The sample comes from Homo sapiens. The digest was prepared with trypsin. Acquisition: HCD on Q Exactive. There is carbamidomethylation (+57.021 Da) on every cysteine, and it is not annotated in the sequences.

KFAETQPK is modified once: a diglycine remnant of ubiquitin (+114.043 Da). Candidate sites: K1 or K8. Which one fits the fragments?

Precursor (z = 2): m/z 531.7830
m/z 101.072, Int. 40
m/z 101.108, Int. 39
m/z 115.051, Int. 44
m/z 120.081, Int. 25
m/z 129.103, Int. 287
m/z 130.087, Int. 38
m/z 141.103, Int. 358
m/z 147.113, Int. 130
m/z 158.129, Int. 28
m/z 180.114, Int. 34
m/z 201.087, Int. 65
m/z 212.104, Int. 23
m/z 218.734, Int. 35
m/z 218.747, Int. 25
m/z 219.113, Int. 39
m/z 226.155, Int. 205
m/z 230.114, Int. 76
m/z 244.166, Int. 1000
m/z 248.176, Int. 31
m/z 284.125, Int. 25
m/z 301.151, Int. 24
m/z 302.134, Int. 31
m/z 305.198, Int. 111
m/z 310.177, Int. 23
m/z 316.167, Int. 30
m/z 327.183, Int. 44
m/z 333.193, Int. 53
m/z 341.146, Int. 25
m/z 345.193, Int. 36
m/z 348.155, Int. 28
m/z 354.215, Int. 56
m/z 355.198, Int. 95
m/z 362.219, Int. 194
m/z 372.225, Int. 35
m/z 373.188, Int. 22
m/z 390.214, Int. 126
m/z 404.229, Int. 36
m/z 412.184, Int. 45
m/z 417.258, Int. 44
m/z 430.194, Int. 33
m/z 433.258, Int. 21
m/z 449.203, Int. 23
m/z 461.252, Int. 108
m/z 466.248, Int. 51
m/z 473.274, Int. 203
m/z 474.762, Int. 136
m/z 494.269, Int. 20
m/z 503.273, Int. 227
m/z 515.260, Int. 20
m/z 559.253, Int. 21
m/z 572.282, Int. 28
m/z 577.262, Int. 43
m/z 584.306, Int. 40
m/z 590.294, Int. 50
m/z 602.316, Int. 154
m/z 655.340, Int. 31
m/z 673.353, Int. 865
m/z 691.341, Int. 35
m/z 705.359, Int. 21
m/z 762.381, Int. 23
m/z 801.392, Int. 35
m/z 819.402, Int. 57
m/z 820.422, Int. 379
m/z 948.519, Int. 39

Site assignment: K1 (K(gg)FAETQPK). Ion(s) y2 at 244.166, y6 at 673.353 and y7 at 820.422: match for K1, no match for K8.

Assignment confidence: 99%
Ion assignments: Imm-Q at 101.072, Imm-K at 101.108, Imm-F at 120.081, y1-H2O at 129.103, y1-NH3 at 130.087, y1 at 147.113, internal AE at 201.087, internal TQ-H2O at 212.104, internal FA at 219.113, y2-H2O at 226.155, internal TQ at 230.114, y2 at 244.166, internal AET-H2O at 284.125, internal AET at 302.134, internal FAE at 348.155, y3-H2O at 354.215, y3-NH3 at 355.198, a2 at 362.219, y3 at 372.225, b2-NH3 at 373.188, b2 at 390.214, internal AETQ at 430.194, a3 at 433.258, internal FAET at 449.203, b3 at 461.252, y4 at 473.274, b4-H2O at 572.282, y5-H2O at 584.306, b4 at 590.294, y5 at 602.316, y6-H2O at 655.340, y6 at 673.353, b5 at 691.341, b6-H2O at 801.392, b6 at 819.402, y7 at 820.422